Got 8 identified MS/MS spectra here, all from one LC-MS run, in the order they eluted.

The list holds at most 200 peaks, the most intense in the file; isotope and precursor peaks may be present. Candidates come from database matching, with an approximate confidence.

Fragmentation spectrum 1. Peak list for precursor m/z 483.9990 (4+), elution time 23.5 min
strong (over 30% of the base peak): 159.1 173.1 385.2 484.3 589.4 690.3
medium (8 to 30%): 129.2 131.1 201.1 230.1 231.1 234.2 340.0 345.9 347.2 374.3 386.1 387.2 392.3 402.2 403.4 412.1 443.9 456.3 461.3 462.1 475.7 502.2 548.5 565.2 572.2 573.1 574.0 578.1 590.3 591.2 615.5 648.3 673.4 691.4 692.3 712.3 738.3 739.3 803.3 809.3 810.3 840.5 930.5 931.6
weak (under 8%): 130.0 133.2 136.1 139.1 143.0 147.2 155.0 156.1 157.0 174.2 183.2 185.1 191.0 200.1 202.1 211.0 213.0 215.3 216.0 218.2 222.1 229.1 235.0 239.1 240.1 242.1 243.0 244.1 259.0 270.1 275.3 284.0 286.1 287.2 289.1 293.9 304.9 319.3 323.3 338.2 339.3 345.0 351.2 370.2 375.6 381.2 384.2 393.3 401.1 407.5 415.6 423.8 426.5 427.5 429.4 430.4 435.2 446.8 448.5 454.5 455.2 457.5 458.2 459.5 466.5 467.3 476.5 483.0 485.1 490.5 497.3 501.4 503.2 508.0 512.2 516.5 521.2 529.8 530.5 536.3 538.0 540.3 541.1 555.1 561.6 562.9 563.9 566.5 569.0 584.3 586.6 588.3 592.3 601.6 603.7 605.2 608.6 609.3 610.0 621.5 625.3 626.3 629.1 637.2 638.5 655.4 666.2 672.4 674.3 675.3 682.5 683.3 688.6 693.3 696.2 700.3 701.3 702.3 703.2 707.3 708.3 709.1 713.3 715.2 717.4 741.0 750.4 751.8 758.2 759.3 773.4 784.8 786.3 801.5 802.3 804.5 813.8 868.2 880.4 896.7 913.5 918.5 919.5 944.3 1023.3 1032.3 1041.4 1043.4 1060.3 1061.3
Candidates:
  AEETQRSVNDLTSQRAK	99%
Modified residues: none
Chemical formula: C77H133N27O31
Calculated mass: 1931.9661 Da
Matched intensity: 18%
Cleavages seen: 8 of 16
Observed mass: 1931.967 Da
Identified fragments:
  147.2 y1
  218.2 y2
  374.3 y3
  502.2 y4
  589.4 y5
  690.3 y6
  345.9 y6++
  803.3 y7
  918.5 y8
  129.2 y1-H2O
  173.1 a2
  201.1 b2 or y2-NH3
  503.2 y4 13C
  590.3 y5 13C
  691.4 y6 13C
  804.5 y7 13C
  919.5 y8 13C

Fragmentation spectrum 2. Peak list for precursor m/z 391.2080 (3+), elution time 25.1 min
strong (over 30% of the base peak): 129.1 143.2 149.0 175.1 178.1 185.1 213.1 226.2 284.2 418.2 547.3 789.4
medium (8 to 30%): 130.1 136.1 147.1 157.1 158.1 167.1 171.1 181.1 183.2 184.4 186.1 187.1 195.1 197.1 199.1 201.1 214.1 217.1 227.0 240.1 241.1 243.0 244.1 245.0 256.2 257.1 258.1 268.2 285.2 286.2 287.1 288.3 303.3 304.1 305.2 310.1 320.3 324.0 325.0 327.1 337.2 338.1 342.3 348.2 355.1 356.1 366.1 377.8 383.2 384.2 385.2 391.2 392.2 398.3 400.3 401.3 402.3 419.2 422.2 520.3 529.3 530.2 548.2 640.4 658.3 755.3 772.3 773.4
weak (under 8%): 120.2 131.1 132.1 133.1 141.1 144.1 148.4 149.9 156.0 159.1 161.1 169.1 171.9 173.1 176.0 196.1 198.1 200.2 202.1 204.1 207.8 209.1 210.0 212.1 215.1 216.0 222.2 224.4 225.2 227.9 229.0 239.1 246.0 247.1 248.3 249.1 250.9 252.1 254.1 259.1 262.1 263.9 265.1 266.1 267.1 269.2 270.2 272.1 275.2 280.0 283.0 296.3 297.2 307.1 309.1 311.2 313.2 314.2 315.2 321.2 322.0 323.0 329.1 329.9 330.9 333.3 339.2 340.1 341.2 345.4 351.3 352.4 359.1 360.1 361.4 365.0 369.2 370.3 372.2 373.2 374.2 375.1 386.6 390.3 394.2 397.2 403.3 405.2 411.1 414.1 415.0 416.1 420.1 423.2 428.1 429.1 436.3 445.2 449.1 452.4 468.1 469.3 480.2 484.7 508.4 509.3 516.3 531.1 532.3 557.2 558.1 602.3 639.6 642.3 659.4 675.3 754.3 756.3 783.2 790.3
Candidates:
  VLAVNQENER	99%
Modified residues: none
Chemical formula: C48H82N16O18
Calculated mass: 1170.5993 Da
Matched intensity: 25%
Cleavages seen: 7 of 9
Observed mass: 1170.602 Da
Identified fragments:
  175.1 y1
  304.1 y2
  418.2 y3
  547.3 y4
  789.4 y6
  213.1 b2
  284.2 b3
  383.2 b4
  377.8 b7++
  529.3 y4-H2O
  195.1 b2-H2O
  185.1 a2
  256.2 a3
  419.2 y3 13C
  790.3 y6 13C

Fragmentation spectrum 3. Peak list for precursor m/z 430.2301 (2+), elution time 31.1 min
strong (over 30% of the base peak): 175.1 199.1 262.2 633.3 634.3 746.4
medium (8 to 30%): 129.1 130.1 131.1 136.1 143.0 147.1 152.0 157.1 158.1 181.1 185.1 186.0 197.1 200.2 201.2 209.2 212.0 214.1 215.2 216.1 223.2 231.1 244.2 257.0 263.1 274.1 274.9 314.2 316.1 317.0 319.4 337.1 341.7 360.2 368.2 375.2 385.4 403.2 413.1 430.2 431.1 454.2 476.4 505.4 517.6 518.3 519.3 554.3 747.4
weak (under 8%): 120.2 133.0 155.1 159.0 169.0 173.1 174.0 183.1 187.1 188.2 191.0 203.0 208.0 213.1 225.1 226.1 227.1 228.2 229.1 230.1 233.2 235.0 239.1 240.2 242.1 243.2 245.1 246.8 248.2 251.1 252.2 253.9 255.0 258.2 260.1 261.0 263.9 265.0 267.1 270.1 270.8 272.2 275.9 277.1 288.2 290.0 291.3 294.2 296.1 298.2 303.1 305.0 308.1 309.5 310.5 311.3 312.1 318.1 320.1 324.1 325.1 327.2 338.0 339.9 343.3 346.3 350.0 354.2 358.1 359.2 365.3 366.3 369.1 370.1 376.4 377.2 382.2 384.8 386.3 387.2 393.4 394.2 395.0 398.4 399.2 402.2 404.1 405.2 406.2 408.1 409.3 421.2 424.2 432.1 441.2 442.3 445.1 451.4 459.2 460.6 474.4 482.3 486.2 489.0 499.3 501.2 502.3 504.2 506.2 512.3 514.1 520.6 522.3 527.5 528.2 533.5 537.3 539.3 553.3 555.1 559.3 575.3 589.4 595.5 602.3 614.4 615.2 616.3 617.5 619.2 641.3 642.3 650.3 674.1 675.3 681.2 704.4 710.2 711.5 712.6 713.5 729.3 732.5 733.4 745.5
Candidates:
  LIDDEVR	90%
Modified residues: none
Chemical formula: C36H62N10O14
Calculated mass: 858.4447 Da
Matched intensity: 22%
Cleavages seen: 6 of 6
Observed mass: 858.446 Da
Identified fragments:
  175.1 y1
  274.1 y2
  403.2 y3
  518.3 y4
  633.3 y5
  746.4 y6
  209.2 b2-H2O
  199.1 a2
  314.2 a3
  404.1 y3 13C
  519.3 y4 13C
  634.3 y5 13C
  747.4 y6 13C

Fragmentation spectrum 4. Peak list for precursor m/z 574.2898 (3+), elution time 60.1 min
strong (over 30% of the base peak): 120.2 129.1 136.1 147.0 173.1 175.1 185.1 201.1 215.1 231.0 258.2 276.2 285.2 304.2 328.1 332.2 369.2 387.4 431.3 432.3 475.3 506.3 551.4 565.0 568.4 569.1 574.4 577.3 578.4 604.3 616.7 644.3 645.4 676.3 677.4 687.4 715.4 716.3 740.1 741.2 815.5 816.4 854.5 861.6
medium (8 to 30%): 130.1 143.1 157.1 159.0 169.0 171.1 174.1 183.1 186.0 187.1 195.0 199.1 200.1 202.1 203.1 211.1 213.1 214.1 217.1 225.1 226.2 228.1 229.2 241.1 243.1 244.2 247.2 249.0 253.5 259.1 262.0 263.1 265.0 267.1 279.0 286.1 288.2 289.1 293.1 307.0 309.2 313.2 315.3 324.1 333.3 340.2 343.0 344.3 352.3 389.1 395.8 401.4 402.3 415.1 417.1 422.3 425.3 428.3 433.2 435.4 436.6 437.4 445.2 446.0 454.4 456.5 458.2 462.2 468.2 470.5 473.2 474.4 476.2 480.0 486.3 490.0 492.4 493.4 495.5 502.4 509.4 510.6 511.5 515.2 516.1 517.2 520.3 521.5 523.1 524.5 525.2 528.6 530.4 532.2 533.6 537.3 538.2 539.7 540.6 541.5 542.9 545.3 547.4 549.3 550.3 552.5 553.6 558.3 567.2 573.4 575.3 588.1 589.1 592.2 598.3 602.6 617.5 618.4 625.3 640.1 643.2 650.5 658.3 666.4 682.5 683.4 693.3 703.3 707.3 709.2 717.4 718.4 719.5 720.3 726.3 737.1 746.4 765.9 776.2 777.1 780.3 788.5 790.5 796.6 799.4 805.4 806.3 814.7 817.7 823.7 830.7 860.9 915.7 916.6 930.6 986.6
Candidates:
  DDGGQYGITVANVVGQK	99%
Modified residues: none
Chemical formula: C73H117N21O27
Calculated mass: 1719.8428 Da
Matched intensity: 13%
Cleavages seen: 9 of 16
Observed mass: 1719.848 Da
Identified fragments:
  147.0 y1
  332.2 y3
  431.3 y4
  644.3 y6
  715.4 y7
  458.2 y9++
  231.0 b2
  473.2 b5
  693.3 b7
  806.3 b8
  213.1 b2-H2O
  530.4 y5 or b11-H2O++
  568.4 precursor-H2O+++
  136.1 imm. Y
  716.3 y7 13C

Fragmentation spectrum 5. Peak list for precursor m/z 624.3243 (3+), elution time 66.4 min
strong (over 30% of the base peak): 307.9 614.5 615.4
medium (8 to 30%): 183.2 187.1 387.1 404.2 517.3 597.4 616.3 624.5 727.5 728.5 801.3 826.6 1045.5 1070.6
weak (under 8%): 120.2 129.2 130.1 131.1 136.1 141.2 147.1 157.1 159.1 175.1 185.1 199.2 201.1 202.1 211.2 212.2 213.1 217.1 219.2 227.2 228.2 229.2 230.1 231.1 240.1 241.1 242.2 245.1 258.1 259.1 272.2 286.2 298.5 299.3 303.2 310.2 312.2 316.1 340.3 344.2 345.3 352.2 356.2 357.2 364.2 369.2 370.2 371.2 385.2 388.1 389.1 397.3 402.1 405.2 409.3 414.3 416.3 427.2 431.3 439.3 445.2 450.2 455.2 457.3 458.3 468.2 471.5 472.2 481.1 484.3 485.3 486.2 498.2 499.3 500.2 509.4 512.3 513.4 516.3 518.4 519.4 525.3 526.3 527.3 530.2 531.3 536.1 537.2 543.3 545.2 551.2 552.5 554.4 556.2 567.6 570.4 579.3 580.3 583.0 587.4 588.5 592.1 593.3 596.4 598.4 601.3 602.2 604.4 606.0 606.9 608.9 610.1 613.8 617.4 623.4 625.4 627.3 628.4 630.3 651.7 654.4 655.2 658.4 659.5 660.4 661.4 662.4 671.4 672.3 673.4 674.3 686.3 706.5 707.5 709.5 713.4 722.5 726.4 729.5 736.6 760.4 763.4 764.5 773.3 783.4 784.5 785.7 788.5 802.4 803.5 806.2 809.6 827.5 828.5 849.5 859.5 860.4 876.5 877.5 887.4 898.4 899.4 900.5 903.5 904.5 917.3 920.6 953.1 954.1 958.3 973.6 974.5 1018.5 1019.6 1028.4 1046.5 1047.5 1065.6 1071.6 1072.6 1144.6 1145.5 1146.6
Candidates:
  GEVQEEEPFVLPLTQR	99%
Modified residues: none
Chemical formula: C83H131N21O28
Calculated mass: 1869.9472 Da
Matched intensity: 45%
Cleavages seen: 13 of 15
Observed mass: 1869.951 Da
Identified fragments:
  175.1 y1
  303.2 y2
  404.2 y3
  517.3 y4
  614.5 y5
  307.9 y5++
  727.5 y6
  826.6 y7
  973.6 y8
  1070.6 y9
  187.1 b2
  414.3 b4
  543.3 b5
  672.3 b6
  801.3 b7
  898.4 b8
  1045.5 b9
  1144.6 b10
  387.1 y3-NH3
  597.4 y5-NH3
  405.2 y3 13C
  518.4 y4 13C
  598.4 y5-NH3 13C
  615.4 y5 13C
  728.5 y6 13C
  802.4 b7 13C
  827.5 y7 13C
  899.4 b8 13C
  974.5 y8 13C
  1046.5 b9 13C
  1071.6 y9 13C
  1145.5 b10 13C

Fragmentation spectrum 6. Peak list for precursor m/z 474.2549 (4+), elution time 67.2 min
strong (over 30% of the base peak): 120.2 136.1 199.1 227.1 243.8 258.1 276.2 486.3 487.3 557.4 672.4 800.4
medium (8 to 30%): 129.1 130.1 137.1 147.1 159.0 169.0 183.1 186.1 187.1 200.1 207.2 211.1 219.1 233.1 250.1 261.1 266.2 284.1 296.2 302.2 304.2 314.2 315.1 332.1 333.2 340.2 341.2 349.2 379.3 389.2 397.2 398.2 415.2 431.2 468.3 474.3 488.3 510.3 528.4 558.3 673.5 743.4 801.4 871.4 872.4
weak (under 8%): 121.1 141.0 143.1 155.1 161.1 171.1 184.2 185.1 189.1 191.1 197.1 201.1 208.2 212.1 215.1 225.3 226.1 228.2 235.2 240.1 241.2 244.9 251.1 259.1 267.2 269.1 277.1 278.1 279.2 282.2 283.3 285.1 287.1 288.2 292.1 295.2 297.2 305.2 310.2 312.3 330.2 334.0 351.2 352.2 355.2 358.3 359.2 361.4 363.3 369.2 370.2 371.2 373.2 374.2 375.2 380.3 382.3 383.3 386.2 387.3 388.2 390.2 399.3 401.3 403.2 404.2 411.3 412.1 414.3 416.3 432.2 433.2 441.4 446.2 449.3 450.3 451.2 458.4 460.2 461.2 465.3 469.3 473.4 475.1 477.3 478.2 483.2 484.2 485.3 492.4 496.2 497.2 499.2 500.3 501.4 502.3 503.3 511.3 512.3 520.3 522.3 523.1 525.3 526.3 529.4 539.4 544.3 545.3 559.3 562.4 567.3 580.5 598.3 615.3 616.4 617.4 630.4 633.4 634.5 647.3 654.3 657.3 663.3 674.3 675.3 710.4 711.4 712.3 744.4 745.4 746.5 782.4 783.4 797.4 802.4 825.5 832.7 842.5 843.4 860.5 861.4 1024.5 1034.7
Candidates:
  LLSTLFANYAGADAPIEK	99%
Modified residues: none
Chemical formula: C87H136N20O27
Calculated mass: 1892.9884 Da
Matched intensity: 46%
Cleavages seen: 14 of 17
Observed mass: 1892.990 Da
Identified fragments:
  147.1 y1
  276.2 y2
  389.2 y3
  486.3 y4
  243.8 y4++
  557.4 y5
  672.4 y6
  743.4 y7
  800.4 y8
  871.4 y9
  227.1 b2
  314.2 b3
  415.2 b4
  528.4 b5
  860.5 b8
  129.1 y1-H2O
  258.1 y2-H2O
  468.3 y4-H2O
  296.2 b3-H2O
  397.2 b4-H2O
  510.3 b5-H2O
  199.1 a2
  120.2 imm. F
  136.1 imm. Y
  390.2 y3 13C
  398.2 b4-H2O 13C
  487.3 y4 13C
  511.3 b5-H2O 13C
  529.4 b5 13C
  673.5 y6 13C
  801.4 y8 13C
  861.4 b8 13C
  872.4 y9 13C

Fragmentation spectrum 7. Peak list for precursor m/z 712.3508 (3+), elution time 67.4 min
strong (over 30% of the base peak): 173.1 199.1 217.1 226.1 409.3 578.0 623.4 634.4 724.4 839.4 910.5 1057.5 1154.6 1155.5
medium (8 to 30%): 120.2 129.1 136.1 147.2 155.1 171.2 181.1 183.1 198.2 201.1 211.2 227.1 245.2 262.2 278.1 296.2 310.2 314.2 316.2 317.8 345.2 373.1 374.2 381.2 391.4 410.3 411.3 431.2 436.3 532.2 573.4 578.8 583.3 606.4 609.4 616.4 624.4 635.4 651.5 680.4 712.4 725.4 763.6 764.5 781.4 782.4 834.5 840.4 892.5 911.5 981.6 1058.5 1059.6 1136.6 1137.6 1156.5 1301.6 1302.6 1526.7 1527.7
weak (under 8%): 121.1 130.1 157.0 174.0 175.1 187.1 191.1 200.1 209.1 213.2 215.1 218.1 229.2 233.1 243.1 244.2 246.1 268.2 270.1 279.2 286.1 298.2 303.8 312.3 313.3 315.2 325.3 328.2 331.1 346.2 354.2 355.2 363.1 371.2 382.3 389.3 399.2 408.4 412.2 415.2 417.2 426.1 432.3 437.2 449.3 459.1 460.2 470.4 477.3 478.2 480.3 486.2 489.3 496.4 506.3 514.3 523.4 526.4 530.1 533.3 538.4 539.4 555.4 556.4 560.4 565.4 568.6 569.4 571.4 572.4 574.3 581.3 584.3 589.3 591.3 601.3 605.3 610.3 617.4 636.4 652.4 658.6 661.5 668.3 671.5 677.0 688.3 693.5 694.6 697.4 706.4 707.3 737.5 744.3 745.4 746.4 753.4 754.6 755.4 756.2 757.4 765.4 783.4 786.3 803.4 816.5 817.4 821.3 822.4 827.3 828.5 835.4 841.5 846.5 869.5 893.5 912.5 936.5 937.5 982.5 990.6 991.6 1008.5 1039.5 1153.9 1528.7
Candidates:
  AEPTPLPQFPFADTPDTYK	99%
Modified residues: none
Chemical formula: C100H143N21O31
Calculated mass: 2134.0259 Da
Matched intensity: 43%
Cleavages seen: 15 of 18
Observed mass: 2134.031 Da
Identified fragments:
  147.2 y1
  310.2 y2
  411.3 y3
  526.4 y4
  623.4 y5
  724.4 y6
  839.4 y7
  910.5 y8
  1057.5 y9
  1154.6 y10
  578.0 y10++
  1301.6 y11
  651.5 y11++
  1526.7 y13
  201.1 b2
  298.2 b3
  399.2 b4
  609.4 b6
  834.5 b8
  981.6 b9
  129.1 y1-H2O
  606.4 y5-NH3
  892.5 y8-H2O
  1136.6 y10-H2O
  183.1 b2-H2O
  381.2 b4-H2O
  478.2 b5-H2O
  816.5 b8-H2O
  173.1 a2
  120.2 imm. F
  136.1 imm. Y
  382.3 b4-H2O 13C
  412.2 y3 13C
  610.3 b6 13C
  624.4 y5 13C
  725.4 y6 13C
  835.4 b8 13C
  840.4 y7 13C
  911.5 y8 13C
  982.5 b9 13C
  1058.5 y9 13C
  1137.6 y10-H2O 13C
  1155.5 y10 13C
  1527.7 y13 13C

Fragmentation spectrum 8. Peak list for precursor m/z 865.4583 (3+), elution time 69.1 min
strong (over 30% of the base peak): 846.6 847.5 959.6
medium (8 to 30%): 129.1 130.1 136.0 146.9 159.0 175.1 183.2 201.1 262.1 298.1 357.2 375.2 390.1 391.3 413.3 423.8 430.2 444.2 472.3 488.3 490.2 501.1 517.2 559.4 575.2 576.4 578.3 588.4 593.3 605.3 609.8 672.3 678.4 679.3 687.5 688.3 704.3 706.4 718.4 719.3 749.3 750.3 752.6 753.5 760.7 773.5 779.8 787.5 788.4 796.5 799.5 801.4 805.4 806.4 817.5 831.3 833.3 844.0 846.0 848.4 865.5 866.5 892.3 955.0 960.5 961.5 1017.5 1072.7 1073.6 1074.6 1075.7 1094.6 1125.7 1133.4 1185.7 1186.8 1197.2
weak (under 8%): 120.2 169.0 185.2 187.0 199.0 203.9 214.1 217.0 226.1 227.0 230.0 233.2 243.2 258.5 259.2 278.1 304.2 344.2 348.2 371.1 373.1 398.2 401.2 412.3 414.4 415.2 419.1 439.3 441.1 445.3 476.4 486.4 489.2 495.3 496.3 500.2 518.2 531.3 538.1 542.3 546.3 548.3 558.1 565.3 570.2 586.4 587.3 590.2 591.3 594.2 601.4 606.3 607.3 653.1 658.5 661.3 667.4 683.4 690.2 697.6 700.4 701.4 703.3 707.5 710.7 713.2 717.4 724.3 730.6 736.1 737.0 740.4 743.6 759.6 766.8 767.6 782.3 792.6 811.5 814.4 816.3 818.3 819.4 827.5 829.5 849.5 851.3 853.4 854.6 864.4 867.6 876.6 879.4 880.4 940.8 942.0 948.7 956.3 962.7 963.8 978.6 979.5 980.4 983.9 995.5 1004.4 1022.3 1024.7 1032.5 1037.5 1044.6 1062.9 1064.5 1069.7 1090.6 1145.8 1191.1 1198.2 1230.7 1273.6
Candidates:
  ESVNYLVSQQNM(+15.99)LLIPASFSPLK	99%
Modified residues: oxidation on M12
Chemical formula: C117H188N28O36S
Calculated mass: 2593.3462 Da
Matched intensity: 28%
Cleavages seen: 15 of 22
Observed mass: 2593.353 Da
Identified fragments:
  146.9 y1
  357.2 y3
  444.2 y4
  591.3 y5
  678.4 y6
  749.3 y7
  846.6 y8
  423.8 y8++
  959.6 y9
  1072.7 y10
  1185.7 y11
  217.0 b2
  430.2 b4
  706.4 b6
  805.4 b7
  892.3 b8
  129.1 y1-H2O
  298.1 b3-H2O
  688.3 b6-H2O
  593.3 b5 or y11++
  788.4 b7-NH3 or y14++
  136.0 imm. Y
  445.3 y4 13C
  679.3 y6 13C
  707.5 b6 13C
  847.5 y8 13C
  960.5 y9 13C

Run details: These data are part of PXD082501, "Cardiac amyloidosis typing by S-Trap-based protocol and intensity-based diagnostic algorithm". The biological material was derived from Homo sapiens. Congo-red-stained endomyocardial biopsy sections; amyloid-rich areas laser-capture microdissected; S-Trap trypsin digestion; label-free nanoLC-MS/MS on Orbitrap Fusion. Recorded for this sample: material: endomyocardial biopsy, amyloid-rich microdissected area; clinical group: cardiac amyloidosis; extract: S-Trap tryptic digest. Digested with trypsin. Tandem mass spectra were obtained on Orbitrap Fusion by means of HCD fragmentation. Fragments were measured at unit resolution, so match them within 0.5 m/z.